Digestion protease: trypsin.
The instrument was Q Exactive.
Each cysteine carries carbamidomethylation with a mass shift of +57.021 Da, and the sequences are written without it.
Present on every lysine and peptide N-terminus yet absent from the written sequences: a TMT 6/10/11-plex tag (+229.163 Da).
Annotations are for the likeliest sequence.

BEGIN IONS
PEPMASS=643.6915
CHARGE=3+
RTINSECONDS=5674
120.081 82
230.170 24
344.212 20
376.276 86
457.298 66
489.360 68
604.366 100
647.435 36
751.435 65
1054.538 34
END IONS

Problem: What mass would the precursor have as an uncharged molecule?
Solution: 1928.053 Da = 3 × (m/z − 1.00728).

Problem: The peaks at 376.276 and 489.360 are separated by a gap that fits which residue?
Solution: Here the gap is 113.084, a match for leucine or isoleucine (L/I) with its residue mass of 113.084.

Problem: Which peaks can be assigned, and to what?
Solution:
376.28 → y1 +K
489.36 → y2 +I
647.44 → y4 +SA
344.21 → b1 +N
457.30 → b2 +L
604.37 → b3 +F
751.44 → b4 +F
1054.54 → b7 +STD
120.08 → imm. F
230.17 → cleaved tag

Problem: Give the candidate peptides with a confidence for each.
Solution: NLFFSTDIDSAIK, probability 0.99

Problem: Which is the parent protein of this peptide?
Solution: UDP-glucose 6-dehydrogenase (ugdh, A8WGP7), residues 68 to 80.